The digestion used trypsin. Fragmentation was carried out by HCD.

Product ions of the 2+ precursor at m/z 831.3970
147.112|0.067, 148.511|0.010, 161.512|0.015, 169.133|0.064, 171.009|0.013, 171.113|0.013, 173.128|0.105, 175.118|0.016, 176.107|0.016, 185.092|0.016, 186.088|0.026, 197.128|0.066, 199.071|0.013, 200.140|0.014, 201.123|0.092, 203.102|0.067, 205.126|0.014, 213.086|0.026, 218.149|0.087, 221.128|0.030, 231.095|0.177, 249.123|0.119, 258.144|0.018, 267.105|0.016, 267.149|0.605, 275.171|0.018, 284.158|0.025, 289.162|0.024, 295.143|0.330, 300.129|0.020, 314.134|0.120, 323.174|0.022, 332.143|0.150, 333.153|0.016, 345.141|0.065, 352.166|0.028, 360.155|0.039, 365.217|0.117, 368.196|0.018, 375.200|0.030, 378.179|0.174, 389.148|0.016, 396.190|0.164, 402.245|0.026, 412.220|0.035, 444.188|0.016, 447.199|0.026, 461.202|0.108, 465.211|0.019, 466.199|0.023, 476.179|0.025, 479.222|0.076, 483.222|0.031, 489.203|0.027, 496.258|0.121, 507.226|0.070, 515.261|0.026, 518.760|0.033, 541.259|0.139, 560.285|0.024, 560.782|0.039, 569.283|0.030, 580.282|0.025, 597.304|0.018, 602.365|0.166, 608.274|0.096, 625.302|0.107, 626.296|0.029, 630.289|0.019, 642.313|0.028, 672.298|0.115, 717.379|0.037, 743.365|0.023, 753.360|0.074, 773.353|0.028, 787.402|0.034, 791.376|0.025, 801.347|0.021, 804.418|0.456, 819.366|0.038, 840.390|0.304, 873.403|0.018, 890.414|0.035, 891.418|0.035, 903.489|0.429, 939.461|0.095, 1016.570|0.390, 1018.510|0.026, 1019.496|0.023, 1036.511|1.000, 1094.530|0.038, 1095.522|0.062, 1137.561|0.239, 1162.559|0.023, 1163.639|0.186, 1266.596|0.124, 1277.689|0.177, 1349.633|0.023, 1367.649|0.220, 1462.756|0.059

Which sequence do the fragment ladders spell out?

Precursor: m/z 831.3970; charge: 2+; neutral mass: 1660.779 Da.

Series: y; read from: C-terminus; start: water plus a proton (19.018):
y1 147.112: +128.094 = K
y2 218.149: +71.037 = A
y3 365.217: +147.068 = F
y4 496.258: +131.041 = M
y5 625.302: +129.044 = E
y6 753.360: +128.058 = Q
y7 840.390: +87.030 = S
y8 939.461: +99.071 = V
y9 1036.511: +97.050 = P
y10 1137.561: +101.050 = T
y11 1266.596: +129.035 = E
y12 1367.649: +101.053 = T
MH+ - last y ion: 294.14 = possibly F + F

b ions: N-terminus first, starting mass one proton (1.007):
b2 295.143: +294.136 = possibly F + F
b3 396.190: +101.047 = T

The steps fix <gap 294.136>TETPVSQEMFAK, where a mass stands for residues that they leave open.

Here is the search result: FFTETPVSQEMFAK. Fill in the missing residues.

294.136 Da is FF, whose residues add up to 294.137.
Total: 1660.781 Da calculated, 1660.779 Da from the precursor.

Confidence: 0.99
Peak labels: 147.112 y1 | 169.133 PV-CO internal | 197.128 PV internal | 200.140 y2-H2O | 201.123 y2-NH3 | 203.102 TE-CO internal | 213.086 TE-H2O internal | 218.149 y2 | 221.128 FT-CO internal | 231.095 TE internal | 249.123 FT internal | 267.149 a2 | 284.158 PVS internal | 295.143 b2 | 314.134 TET-H2O internal | 332.143 TET internal | 345.141 SQE internal | 365.217 y3 | 368.196 a3 | 378.179 b3-H2O | 389.148 QEM internal | 396.190 b3 | 412.220 PVSQ internal | 476.179 SQEM internal | 496.258 y4 | 507.226 b4-H2O | 518.760 y9++ | 541.259 PVSQE internal | 569.283 y10++ | 608.274 b5-H2O | 625.302 y5 | 672.298 PVSQEM internal | 753.360 y6 | 840.390 y7 | 891.418 b8-H2O | 939.461 y8 | 1018.510 y9-H2O | 1036.511 y9 | 1137.561 y10 | 1266.596 y11 | 1349.633 y12-H2O | 1367.649 y12